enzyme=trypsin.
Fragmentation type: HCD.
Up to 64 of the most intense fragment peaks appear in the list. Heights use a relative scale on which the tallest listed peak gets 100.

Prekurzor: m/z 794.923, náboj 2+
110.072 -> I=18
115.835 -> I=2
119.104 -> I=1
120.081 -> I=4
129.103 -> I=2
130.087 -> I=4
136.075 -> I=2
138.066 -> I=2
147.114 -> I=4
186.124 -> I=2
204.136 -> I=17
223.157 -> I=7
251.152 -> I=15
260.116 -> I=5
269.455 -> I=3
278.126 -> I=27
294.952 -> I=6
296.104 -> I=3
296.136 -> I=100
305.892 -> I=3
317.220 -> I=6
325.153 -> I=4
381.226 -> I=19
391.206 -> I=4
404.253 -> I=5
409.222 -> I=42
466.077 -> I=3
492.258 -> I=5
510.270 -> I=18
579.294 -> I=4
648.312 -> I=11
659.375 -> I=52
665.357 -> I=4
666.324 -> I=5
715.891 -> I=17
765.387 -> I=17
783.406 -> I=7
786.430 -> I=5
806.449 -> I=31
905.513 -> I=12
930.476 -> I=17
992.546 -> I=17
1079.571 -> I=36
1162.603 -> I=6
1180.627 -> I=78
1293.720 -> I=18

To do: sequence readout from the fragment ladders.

In neutral form, the 2+ precursor at m/z 794.923 has a mass of 1587.831 Da.

y ladder from the C-terminus, baseline water + proton = 19.018:
y1 147.114: +128.096 = K
y2 204.136: +57.022 = G
y3 317.220: +113.084 = L/I
y4 404.253: +87.033 = S
y? 659.375: +255.122 = an open gap
y? 806.449: +147.074 = F
y? 905.513: +99.064 = V
y? 992.546: +87.033 = S
y? 1079.571: +87.025 = S
y? 1180.627: +101.056 = T
y? 1293.720: +113.093 = L/I
Mass difference, last y ion to MH+: 295.12 = an open gap

b series, read from the N-terminus, starting from a proton (1.007):
b? 296.136: +295.129 = an open gap
b? 409.222: +113.086 = L/I
b? 510.270: +101.048 = T
b? 783.406: +273.136 = an open gap
b? 930.476: +147.070 = F

Partial sequence: <295.129>LTSSVF<255.122>SLGK. Read L as L or I.

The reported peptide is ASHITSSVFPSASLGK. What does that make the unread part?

295.129 = ASH (calculated 295.128)
255.122 = PSA (calculated 255.122)
Calculated mass 1587.826 Da; observed 1587.831 Da.

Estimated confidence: secure
Peak identities: 110.07 = H immonium; 120.08 = F immonium; 129.10 = y1-H2O; 130.09 = y1-NH3; 147.11 = y1; 186.12 = y2-H2O; 204.14 = y2; 223.16 = internal-HI-CO; 251.15 = internal-HI; 278.13 = b3-H2O; 296.14 = b3; 317.22 = y3; 381.23 = a4; 391.21 = b4-H2O; 404.25 = y4; 409.22 = b4; 492.26 = b5-H2O; 510.27 = b5; 579.29 = b6-H2O; 659.38 = y7; 666.32 = b7-H2O; 715.89 = y14++; 765.39 = b8-H2O; 783.41 = b8; 806.45 = y8; 905.51 = y9; 930.48 = b9; 992.55 = y10; 1079.57 = y11; 1180.63 = y12; 1293.72 = y13